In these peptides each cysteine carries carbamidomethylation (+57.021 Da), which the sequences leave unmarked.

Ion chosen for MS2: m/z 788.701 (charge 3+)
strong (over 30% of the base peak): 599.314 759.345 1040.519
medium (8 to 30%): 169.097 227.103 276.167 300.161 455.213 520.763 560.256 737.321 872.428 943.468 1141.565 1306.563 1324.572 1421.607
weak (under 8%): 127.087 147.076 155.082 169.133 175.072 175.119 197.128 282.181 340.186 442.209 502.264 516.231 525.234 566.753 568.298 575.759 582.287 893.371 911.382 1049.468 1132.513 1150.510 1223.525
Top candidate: SSPVN[Deamidated]NHSSPSQTPALCPPETR
ID confidence: 50%
Runners-up: SSPVNN[Deamidated]HSSPSQTPALCPPETR (45%)
Source protein: Centrosomal protein of 170 kDa (Cep170, Q6A065)
Protein positions: 1521-1542
Precursor neutral mass: 2363.081 Da
Interpreted peaks (top candidate): y1 (175.119); y2 (276.167); y4 (502.264); y5 (599.314); y5^2 (300.161); y6 (759.345); y7 (872.428); y8 (943.468); y9 (1040.519); y9^2 (520.763); y10 (1141.565); b2 (175.072); b7 (737.321); b9 (911.382); b12 (1223.525); b13 (1324.572); y5-NH3 (582.287); b9-H2O (893.371); b13-H2O (1306.563); a2 (147.076); PA internal (169.097); PV-CO internal (169.133); PV internal (197.128); PE internal (227.103); PAL internal (282.181); PALC internal (442.209)

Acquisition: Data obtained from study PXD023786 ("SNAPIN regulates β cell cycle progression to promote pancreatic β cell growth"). The sample was taken from Mus musculus. Sample conditions: strain: Min6; material: pancreatic beta cell line cells; treatment: anti-Flag pull-down; extract: Flag immunoprecipitation eluate. The peptides result from digestion with trypsin. The instrument in this experiment was Orbitrap Fusion Lumos; ions were fragmented by HCD.